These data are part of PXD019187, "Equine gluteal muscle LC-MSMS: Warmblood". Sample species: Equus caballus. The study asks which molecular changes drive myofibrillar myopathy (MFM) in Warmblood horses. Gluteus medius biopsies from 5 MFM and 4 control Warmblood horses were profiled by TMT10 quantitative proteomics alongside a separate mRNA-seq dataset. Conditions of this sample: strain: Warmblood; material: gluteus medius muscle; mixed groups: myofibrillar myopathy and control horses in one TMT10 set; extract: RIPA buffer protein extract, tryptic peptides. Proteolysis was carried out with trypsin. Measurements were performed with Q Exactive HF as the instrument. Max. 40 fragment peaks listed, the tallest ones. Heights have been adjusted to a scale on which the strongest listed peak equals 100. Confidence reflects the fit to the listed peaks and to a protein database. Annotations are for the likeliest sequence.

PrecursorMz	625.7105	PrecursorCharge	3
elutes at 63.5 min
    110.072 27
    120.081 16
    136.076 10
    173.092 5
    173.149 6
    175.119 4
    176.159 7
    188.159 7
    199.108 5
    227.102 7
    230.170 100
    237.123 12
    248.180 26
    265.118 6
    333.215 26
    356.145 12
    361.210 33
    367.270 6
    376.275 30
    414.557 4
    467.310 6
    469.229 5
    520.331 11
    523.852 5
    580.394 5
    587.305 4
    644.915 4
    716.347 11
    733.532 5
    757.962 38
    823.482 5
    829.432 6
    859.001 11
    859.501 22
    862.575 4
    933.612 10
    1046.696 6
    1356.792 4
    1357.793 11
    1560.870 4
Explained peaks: 376.275 (y(1) +K[TMT6plex]) | 733.532 (y(2) +K[TMT6plex]) | 367.270 (y(2)++) | 862.575 (y(3) +E) | 933.612 (y(4) +A) | 467.310 (y(4)++) | 1046.696 (y(5) +L) | 523.852 (y(5)++) | 580.394 (y(6)++ +I) | 644.915 (y(7)++ +E) | 757.962 (y(9)++ +PE) | 361.210 (b(1) +[TMT6plex]-M) | 587.305 (b(3) +PE) | 716.347 (b(4) +E) | 829.432 (b(5) +I) | 333.215 (a(1)) | 356.145 (int(PEE)) | 469.229 (int(PEEI)) | 230.170 (intact tag)
Proposed peptide: [TMT6plex]-MPEEILAEK[TMT6plex]K[TMT6plex]
Assignment confidence: 99%
Modifications: a TMT 6/10/11-plex tag on the N-terminus, a TMT 6/10/11-plex tag on K9 and a TMT 6/10/11-plex tag on K10
Bond coverage: 8 of 9
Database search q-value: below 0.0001
Species: Equus caballus
Residues the ladder does not order: P2-E3